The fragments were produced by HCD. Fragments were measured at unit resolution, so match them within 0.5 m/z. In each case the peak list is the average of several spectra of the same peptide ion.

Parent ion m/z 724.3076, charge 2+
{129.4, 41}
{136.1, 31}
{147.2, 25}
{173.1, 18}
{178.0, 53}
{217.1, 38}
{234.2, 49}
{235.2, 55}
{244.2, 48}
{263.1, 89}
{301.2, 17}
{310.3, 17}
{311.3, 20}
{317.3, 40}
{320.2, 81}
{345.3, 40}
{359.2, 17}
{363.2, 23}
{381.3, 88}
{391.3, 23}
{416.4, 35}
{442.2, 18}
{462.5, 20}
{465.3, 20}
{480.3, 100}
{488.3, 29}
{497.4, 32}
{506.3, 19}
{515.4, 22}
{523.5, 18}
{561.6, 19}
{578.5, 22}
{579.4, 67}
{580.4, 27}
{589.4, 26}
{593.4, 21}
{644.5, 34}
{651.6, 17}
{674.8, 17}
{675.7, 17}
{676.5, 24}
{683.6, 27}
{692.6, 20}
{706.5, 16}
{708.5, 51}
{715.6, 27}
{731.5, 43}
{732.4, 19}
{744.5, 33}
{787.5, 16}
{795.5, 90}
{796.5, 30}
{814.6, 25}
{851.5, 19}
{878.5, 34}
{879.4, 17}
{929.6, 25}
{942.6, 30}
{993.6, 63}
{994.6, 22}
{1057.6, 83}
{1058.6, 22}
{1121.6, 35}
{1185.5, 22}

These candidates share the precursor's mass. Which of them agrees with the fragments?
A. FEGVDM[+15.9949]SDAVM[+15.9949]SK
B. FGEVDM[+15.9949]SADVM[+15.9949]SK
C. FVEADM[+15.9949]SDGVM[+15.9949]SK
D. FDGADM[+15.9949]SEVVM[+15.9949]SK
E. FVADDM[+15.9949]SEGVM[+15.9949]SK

Chosen: D (FDGADM[+15.9949]SEVVM[+15.9949]SK). Matches among the b and y ions: 4 for A, 4 for B, 5 for C, 15 for D and 4 for E.

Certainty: 99%
Labelled peaks: 147.2 (y1), 234.2 (y2), 235.2 (a2), 263.1 (b2), 320.2 (b3), 363.2 (a4 or y3-H2O), 381.3 (y3), 391.3 (b4), 480.3 (y4), 488.3 (b5-H2O), 506.3 (b5), 579.4 (y5), 580.4 (y5+i), 593.4 (y11^2), 708.5 (y6), 715.6 (prec-H2O^2), 795.5 (y7), 796.5 (y7+i), 942.6 (y8), 1057.6 (y9), 1058.6 (y9+i), 1185.5 (y11)